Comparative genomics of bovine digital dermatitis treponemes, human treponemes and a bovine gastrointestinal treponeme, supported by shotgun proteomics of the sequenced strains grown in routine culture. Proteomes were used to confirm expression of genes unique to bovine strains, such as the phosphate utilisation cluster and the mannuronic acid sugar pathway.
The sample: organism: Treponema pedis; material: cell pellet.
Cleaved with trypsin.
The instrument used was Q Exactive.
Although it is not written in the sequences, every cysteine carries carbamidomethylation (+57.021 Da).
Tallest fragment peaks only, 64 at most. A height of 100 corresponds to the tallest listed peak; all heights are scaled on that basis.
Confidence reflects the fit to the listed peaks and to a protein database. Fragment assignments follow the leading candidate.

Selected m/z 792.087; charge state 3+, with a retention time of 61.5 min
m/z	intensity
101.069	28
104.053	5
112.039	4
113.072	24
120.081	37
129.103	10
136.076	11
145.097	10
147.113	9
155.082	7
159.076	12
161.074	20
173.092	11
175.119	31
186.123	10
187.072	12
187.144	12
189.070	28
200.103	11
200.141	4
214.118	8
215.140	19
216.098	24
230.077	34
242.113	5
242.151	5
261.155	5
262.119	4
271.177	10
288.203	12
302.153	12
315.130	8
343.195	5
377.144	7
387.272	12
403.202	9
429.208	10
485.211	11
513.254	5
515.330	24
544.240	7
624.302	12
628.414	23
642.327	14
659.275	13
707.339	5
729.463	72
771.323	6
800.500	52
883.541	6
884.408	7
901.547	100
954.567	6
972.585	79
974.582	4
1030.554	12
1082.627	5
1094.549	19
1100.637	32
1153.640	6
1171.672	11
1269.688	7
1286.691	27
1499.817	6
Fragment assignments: 175.119 -> y1 +R; 288.203 -> y2 +L; 387.272 -> y3 +V; 515.330 -> y4 +Q; 628.414 -> y5 +L; 729.463 -> y6 +T; 800.500 -> y7 +A; 901.547 -> y8 +T; 972.585 -> y9 +A; 1100.637 -> y10 +Q; 1171.672 -> y11 +A; 1499.817 -> y14 +NVD; 189.070 -> b2 +GM; 302.153 -> b3 +L; 403.202 -> b4 +T; 271.177 -> y2-NH3; 883.541 -> y8-H2O; 954.567 -> y9-H2O; 1082.627 -> y10-H2O; 1269.688 -> y12-NH3; 642.327 -> b7-H2O; 161.074 -> a2; 145.097 -> int AT-CO; 155.082 -> int AT-H2O; 159.076 -> int TG; 173.092 -> int AT; 186.123 -> int NV-CO; 187.072 -> int DA; 187.144 -> int LT-CO; 200.103 -> int AQ; 214.118 -> int NV; 215.140 -> int LT; 216.098 -> int SQ; 242.151 -> int LQ; 315.130 -> int DAQ; 343.195 -> int TLQ; 429.208 -> int VSQN; 101.069 -> imm. Q; 104.053 -> imm. M
Best candidate: GMLTGTVSQNVDAQATATLQVLR [firm, 99%]
Modified residues: none
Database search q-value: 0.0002